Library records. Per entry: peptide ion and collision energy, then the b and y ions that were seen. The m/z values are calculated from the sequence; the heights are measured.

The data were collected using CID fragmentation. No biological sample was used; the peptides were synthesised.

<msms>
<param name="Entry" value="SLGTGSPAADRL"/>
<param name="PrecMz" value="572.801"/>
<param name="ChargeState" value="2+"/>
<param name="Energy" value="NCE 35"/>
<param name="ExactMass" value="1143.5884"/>
<mz>201.123 258.145 288.203 321.682 359.193 393.709 403.230 416.214 444.233 472.743 474.267 503.246 507.254 529.285 545.304 642.357 671.336 729.389 742.373 786.410 857.400 887.458 944.480</mz>
<intensity>0.09 0.05 0.05 0.04 0.10 0.01 0.09 0.04 0.04 0.69 0.10 0.10 0.24 0.04 0.14 1.00 0.01 0.21 0.02 0.46 0.04 0.09 0.44</intensity>
<label>"b2" "b3" "y2" "y6^2" "b4" "y8^2" "y3" "b5" "y9^2" "y10^2" "y4" "b6" "b11^2" "y11^2" "y5" "y6" "b8" "y7" "b9" "y8" "b10" "y9" "y10"</label>
</msms>

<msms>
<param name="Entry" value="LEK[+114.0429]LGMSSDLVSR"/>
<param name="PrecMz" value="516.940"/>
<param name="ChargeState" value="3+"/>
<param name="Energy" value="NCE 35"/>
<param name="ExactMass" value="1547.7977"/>
<mz>175.119 237.655 243.134 262.151 295.169 299.682 328.192 338.685 361.219 382.201 393.713 437.229 447.721 474.303 476.232 480.745 485.272 532.774 538.258 589.330 594.800 598.356 644.334 653.843 655.377 676.362 687.850 718.364 763.394 786.418 873.450 951.456 960.482 1075.509</mz>
<intensity>0.07 0.03 0.25 0.34 0.03 0.03 0.03 0.12 1.00 0.24 0.31 0.22 0.09 0.58 0.11 0.15 0.15 0.11 0.33 0.64 0.28 0.19 0.31 0.61 0.17 0.45 0.06 0.23 0.34 0.32 0.11 0.02 0.02 0.05</intensity>
<label>"y1" "y4^2" "b2" "y2" "y5^2" "b4^2" "b5^2" "y6^2" "y3" "y7^2" "b6^2" "b7^2" "y8^2" "y4" "y9^2" "b8^2" "b3" "y10^2" "b9^2" "y5" "b10^2" "b4" "b11^2" "y11^2" "b5" "y6" "b12^2" "y12^2" "y7" "b6" "b7" "y9" "b8" "b9"</label>
</msms>

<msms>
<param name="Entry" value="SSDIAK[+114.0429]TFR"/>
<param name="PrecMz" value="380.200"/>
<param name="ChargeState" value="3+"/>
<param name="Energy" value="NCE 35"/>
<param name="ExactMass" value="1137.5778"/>
<mz>175.119 212.121 290.098 322.187 333.190 358.682 368.709 403.182 409.206 423.235 425.251 474.219 482.740 526.280 665.373 736.410</mz>
<intensity>0.18 0.01 0.13 0.23 0.33 0.15 1.00 0.17 0.03 0.42 0.24 0.37 0.70 0.14 0.02 0.03</intensity>
<label>"y1" "y3^2" "b3" "y2" "y4^2" "b6^2" "y5^2" "b4" "b7^2" "y3" "y6^2" "b5" "b8^2" "y8^2" "y4" "y5"</label>
</msms>

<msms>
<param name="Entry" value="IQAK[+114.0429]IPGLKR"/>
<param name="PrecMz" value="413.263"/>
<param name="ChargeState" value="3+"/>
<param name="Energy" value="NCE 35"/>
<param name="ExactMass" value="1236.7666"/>
<mz>242.150 285.690 313.187 334.708 342.232 463.301 473.319 498.819 555.325 562.849 570.372 668.409 683.456</mz>
<intensity>0.13 0.11 0.02 0.01 0.01 0.10 0.01 1.00 0.07 0.14 0.09 0.02 0.02</intensity>
<label>"b2" "y5^2" "b3" "b5^2" "y6^2" "y7^2" "y4" "y8^2" "b4" "y9^2" "y5" "b5" "y6"</label>
</msms>

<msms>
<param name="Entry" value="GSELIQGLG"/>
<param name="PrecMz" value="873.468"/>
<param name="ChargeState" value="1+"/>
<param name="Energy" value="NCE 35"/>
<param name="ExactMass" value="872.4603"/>
<mz>374.203 387.187 487.287 500.271 600.372 628.330 685.352 798.436</mz>
<intensity>0.05 0.02 0.02 0.07 0.02 0.10 0.10 1.00</intensity>
<label>"y4" "b4" "y5" "b5" "y6" "b6" "b7" "b8"</label>
</msms>

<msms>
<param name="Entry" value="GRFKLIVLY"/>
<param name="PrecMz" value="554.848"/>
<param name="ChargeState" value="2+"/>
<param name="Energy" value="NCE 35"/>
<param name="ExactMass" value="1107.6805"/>
<mz>182.081 214.130 295.165 358.234 394.234 407.769 464.311 489.293 507.318 526.337 602.377 715.461 814.530 895.565 927.614</mz>
<intensity>0.05 0.02 0.29 0.10 0.34 0.26 1.00 0.10 0.02 0.07 0.13 0.43 0.55 0.01 0.05</intensity>
<label>"y1" "b2" "y2" "b6^2" "y3" "b7^2" "b8^2" "b4" "y4" "y8^2" "b5" "b6" "b7" "y7" "b8"</label>
</msms>

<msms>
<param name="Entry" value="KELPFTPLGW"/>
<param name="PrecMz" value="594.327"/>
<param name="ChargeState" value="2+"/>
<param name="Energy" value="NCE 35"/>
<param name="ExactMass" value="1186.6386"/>
<mz>205.097 258.145 262.119 371.229 375.203 468.282 472.255 492.282 573.303 615.350 716.398 720.372 817.424 926.535 930.508 983.556</mz>
<intensity>0.08 0.06 0.13 0.81 0.01 0.03 0.78 0.03 0.28 0.24 0.70 0.04 1.00 0.24 0.05 0.20</intensity>
<label>"y1" "b2" "y2" "b3" "y3" "b4" "y4" "b9^2" "y5" "b5" "b6" "y6" "y7" "b8" "y8" "b9"</label>
</msms>

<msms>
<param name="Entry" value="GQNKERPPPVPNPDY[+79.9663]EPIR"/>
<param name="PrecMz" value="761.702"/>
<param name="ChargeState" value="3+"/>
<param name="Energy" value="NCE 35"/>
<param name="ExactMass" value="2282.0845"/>
<mz>288.203 300.130 357.188 379.168 385.256 405.714 428.225 436.681 454.241 485.208 502.767 514.298 542.229 552.301 557.268 590.755 600.828 640.290 657.849 688.816 706.376 713.369 737.342 785.869 810.422 863.919 872.355 885.404 907.474 928.441 949.925 969.408 992.488 998.452 1004.527 1049.510 1054.994 1083.451 1103.596 1113.539 1180.503 1279.572 1314.691 1376.625</mz>
<intensity>0.03 0.02 0.01 0.01 0.18 0.01 0.35 0.04 0.04 0.43 0.05 0.07 0.08 0.56 0.05 0.67 0.13 0.05 0.38 0.23 0.09 0.96 0.19 0.59 0.03 0.13 0.12 0.01 0.02 0.05 0.10 1.00 0.03 0.02 0.03 0.11 0.11 0.15 0.89 0.01 0.54 0.02 0.04 0.03</intensity>
<label>"y2" "b3" "b6^2" "y5^2" "y3" "b7^2" "b4" "y6^2" "b8^2" "y7^2" "b9^2" "y4" "y8^2" "b10^2" "b5" "y9^2" "b11^2" "y10^2" "b12^2" "y11^2" "b13^2" "b6" "y12^2" "y13^2" "b7" "y14^2" "y6" "b15^2" "b8" "y15^2" "b16^2" "y7" "y16^2" "b17^2" "b9" "y17^2" "b18^2" "y8" "b10" "y18^2" "y9" "y10" "b12" "y11"</label>
</msms>

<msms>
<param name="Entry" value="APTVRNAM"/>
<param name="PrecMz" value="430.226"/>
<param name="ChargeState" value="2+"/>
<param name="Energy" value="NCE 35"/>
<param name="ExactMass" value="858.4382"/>
<mz>150.058 169.097 221.095 263.161 270.145 295.658 320.182 335.138 346.181 355.701 369.213 394.708 491.239 525.314 590.308 639.357 691.356 710.394 788.408</mz>
<intensity>0.10 0.15 0.03 0.02 0.05 0.02 0.05 0.03 0.22 0.19 0.04 1.00 0.19 0.07 0.19 0.05 0.49 0.19 0.03</intensity>
<label>"y1" "b2" "y2" "b5^2" "b3" "y5^2" "b6^2" "y3" "y6^2" "b7^2" "b4" "y7^2" "y4" "b5" "y5" "b6" "y6" "b7" "y7"</label>
</msms>

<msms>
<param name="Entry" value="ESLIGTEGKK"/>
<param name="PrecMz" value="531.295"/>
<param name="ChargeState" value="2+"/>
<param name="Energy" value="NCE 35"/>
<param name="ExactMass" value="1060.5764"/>
<mz>217.082 275.208 330.166 332.229 366.716 423.258 443.250 458.243 461.272 466.774 500.271 562.320 601.319 619.341 730.362 732.425 845.509 915.478 932.541</mz>
<intensity>0.05 0.02 0.15 0.06 0.07 0.15 0.07 0.04 0.06 0.27 0.05 0.08 0.10 1.00 0.02 0.33 0.08 0.06 0.02</intensity>
<label>"b2" "y2" "b3" "y3" "y7^2" "y8^2" "b4" "b9^2" "y4" "y9^2" "b5" "y5" "b6" "y6" "b7" "y7" "y8" "b9" "y9"</label>
</msms>

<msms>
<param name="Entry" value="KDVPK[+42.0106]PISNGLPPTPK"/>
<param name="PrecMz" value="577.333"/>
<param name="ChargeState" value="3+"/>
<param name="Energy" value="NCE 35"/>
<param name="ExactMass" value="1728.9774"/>
<mz>244.166 270.163 305.682 326.705 343.198 345.213 354.208 355.216 410.750 412.237 440.250 442.266 454.266 455.753 511.287 512.295 539.319 539.798 560.822 596.340 610.356 644.867 645.874 652.403 693.393 694.401 707.409 709.424 743.935 792.443 801.448 820.493 823.467 907.525 910.499 1023.583 1078.589 1191.673</mz>
<intensity>0.04 0.10 0.02 0.02 0.06 0.02 0.02 0.02 0.13 0.04 0.01 0.04 0.09 0.04 0.07 0.02 0.97 0.21 0.22 1.00 0.20 0.06 0.02 0.06 0.02 0.18 0.03 0.08 0.14 0.15 0.03 0.08 0.05 0.05 0.06 0.02 0.02 0.04</intensity>
<label>"y2" "y5^2" "b5^2" "y6^2" "b3" "y3" "b6^2" "y7^2" "b7^2" "y8^2" "b4" "y4" "b8^2" "y9^2" "b9^2" "y10^2" "y5" "b10^2" "y11^2" "b11^2" "b5" "b12^2" "y12^2" "y6" "b13^2" "y13^2" "b6" "y7" "y14^2" "b15^2" "y15^2" "b7" "y8" "b8" "y9" "y10" "b10" "b11"</label>
</msms>